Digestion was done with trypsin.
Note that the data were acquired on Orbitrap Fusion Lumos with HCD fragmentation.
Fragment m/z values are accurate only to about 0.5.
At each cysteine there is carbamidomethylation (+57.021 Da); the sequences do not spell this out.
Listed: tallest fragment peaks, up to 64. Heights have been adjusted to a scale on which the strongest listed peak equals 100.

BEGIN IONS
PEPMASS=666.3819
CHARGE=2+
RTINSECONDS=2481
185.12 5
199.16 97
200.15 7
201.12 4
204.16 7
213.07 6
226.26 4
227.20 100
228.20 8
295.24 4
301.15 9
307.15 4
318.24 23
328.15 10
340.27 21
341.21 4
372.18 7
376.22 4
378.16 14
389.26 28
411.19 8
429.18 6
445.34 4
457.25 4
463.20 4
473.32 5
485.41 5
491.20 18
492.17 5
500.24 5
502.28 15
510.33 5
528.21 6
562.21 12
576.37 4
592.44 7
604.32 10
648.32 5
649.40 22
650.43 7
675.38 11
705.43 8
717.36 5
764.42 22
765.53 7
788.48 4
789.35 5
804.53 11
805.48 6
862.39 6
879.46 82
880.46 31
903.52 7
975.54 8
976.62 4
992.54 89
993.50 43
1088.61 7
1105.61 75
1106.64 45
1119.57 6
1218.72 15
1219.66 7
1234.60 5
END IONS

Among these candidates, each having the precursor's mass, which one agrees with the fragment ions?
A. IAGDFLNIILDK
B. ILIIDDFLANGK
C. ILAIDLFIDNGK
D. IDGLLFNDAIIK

Which one? B, ILIIDDFLANGK. Looking at matched b and y ions, we get 3 for A, 12 for B, 6 for C and 2 for D.

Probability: 99%
Matched peaks:
  199.16 a(2)
  204.16 y(2)
  227.20 b(2)
  301.15 y(3)-NH3
  318.24 y(3)
  340.27 b(3)
  372.18 y(4)-NH3
  389.26 y(4)
  502.28 y(5)
  649.40 y(6)
  650.43 y(6) isotope
  764.42 y(7)
  765.53 y(7) isotope
  862.39 y(8)-NH3
  879.46 y(8)
  880.46 y(8) isotope
  975.54 y(9)-NH3
  976.62 y(9)-NH3 isotope
  992.54 y(9)
  993.50 y(9) isotope
  1088.61 y(10)-NH3
  1105.61 y(10)
  1106.64 y(10) isotope
  1218.72 y(11)
  1219.66 y(11) isotope